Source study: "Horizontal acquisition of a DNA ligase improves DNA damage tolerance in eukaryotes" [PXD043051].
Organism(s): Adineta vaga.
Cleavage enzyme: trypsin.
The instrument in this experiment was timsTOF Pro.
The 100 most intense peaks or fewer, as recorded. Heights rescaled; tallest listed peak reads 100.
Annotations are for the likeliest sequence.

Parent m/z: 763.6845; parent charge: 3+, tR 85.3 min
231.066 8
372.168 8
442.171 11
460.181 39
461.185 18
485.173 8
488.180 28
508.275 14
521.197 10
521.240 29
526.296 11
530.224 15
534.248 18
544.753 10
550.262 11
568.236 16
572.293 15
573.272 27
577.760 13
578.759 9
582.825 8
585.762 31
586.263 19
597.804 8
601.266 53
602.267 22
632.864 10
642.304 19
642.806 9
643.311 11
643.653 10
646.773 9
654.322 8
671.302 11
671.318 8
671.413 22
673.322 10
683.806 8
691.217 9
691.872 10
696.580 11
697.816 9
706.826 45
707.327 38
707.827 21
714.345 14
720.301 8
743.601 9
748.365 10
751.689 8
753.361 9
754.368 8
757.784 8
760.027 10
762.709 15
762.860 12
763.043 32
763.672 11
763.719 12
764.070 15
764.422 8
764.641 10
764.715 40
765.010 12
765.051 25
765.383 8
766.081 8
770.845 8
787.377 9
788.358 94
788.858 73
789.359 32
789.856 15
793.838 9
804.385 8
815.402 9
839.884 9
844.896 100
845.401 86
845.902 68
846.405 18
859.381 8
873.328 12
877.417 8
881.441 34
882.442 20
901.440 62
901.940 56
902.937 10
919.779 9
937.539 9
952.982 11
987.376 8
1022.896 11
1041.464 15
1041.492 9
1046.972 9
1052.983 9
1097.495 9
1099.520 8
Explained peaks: 534.25 -> y4, 671.30 -> y5 +H, 881.44 -> y7 +PL, 1041.46 -> y8 +C(cam), 521.24 -> y8^2+, 585.76 -> y9^2+ +E, 642.30 -> y10^2+ +L, 706.83 -> y11^2+ +E, 788.36 -> y12^2+ +Y, 844.90 -> y13^2+ +L, 901.44 -> y14^2+ +L, 488.18 -> b4, 601.27 -> b5 +L, 714.35 -> b6 +L, 877.42 -> b7 +Y, 697.82 -> y11-18^2+, 460.18 -> a4, 573.27 -> a5, 530.22 -> int DDWL, 707.33 -> int PLHMNN, 461.19 -> a4 iso1, 586.26 -> y9^2+ iso1, 602.27 -> b5 iso1, 642.81 -> y10^2+ iso1, 643.31 -> y10^2+ iso2, 788.86 -> y12^2+ iso1, 789.36 -> y12^2+ iso2, 789.86 -> y12^2+ iso3, 845.40 -> y13^2+ iso1, 845.90 -> y13^2+ iso2, 846.41 -> y13^2+ iso3, 882.44 -> y7 iso1, 901.94 -> y14^2+ iso1
Best candidate: ADDWLLYELEC(cam)PLHMNNR (confidence 0.90) or ADDWLLYEIEC(cam)PIHMNNR (confidence 0.10)
Leucine and isoleucine cannot be told apart here.
Modified residues: carbamidomethylation on C11
Calculated mass: 2288.0354 Da
Precursor error: -1.6 ppm
Intensity explained: 60%